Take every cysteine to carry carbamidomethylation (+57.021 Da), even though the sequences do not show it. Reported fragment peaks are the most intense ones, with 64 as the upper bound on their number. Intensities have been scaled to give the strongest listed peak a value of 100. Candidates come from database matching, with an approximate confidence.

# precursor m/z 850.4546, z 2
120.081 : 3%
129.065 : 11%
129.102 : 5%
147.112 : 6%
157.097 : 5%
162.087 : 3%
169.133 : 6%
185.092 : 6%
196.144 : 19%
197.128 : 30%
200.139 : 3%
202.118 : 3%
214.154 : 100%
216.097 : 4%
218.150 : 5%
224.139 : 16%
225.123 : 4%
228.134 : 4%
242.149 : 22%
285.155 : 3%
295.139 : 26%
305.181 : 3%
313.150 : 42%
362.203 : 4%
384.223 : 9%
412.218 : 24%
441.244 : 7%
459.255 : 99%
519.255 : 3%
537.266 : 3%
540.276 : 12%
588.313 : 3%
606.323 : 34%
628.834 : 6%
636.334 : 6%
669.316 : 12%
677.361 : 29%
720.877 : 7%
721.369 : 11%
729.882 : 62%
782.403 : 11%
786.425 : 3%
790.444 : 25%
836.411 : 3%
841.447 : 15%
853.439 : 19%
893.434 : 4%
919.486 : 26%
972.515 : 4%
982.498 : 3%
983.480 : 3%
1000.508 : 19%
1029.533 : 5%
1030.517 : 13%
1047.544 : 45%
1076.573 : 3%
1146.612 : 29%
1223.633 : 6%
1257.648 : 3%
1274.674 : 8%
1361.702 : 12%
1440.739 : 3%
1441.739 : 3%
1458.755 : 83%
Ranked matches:
1. QIPSQVQELAFPGSAK - secure
Formula: C76H122N20O24; Theoretical neutral mass: 1698.8941 Da; Precursor mass error: +0.3 ppm; Matched intensity: 85%; Bond coverage: 15 of 15; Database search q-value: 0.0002; Measured neutral mass: 1698.895 Da; Cleavage: one end was not made by the enzyme; Residues the ladder does not order: none
Fragment ions: y1 at 147.11, y2 at 218.15, y3 at 305.18, y4 at 362.20, y5 at 459.26, y6 at 606.32, y7 at 677.36, y8 at 790.44, y9 at 919.49, y10 at 1047.54, y11 at 1146.61, y12 at 1274.67, y13 at 1361.70, y14 at 1458.76, y14^2 at 729.88, y15^2 at 786.43, b2 at 242.15, y1-H2O at 129.10, y2-H2O at 200.14, y5-H2O at 441.24, y6-H2O at 588.31, y10-H2O at 1029.53, y10-NH3 at 1030.52, y12-NH3 at 1257.65, y12-H2O^2 at 628.83, y14-H2O at 1440.74, y14-NH3 at 1441.74, y14-H2O^2 at 720.88, y14-NH3^2 at 721.37, b2-H2O at 224.14, b2-NH3 at 225.12, b5-NH3 at 537.27, b6-NH3 at 636.33, b8-NH3 at 893.43, b10-H2O at 1076.57, b11-H2O at 1223.63, a2 at 214.15, prec-H2O^2 at 841.45, int(PS-CO) at 157.10, int(PS) at 185.09, int(SQ) at 216.10, int(QV) at 228.13, int(PSQ-H2O) at 295.14, int(PSQ) at 313.15, int(PSQV) at 412.22, int(PSQVQ) at 540.28, int(PSQVQE) at 669.32, Imm-F at 120.08

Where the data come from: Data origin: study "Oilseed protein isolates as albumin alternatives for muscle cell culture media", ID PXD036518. The study tests bulk oilseed protein isolates from rapeseed, cottonseed and soybean as cheap replacements for recombinant albumin in serum-free media for bovine muscle stem cells. The isolates were characterized by shotgun proteomics to relate their protein composition to their function in culture. Conditions of this sample: organism: Glycine max; material: soybean protein isolate; extract: alkaline extraction, acid precipitation, soluble at pH 7.2, ultrafiltration 3 kDa. Enzyme used for proteolysis: trypsin. Acquisition details: instrument Orbitrap Exploris 480, fragmentation HCD.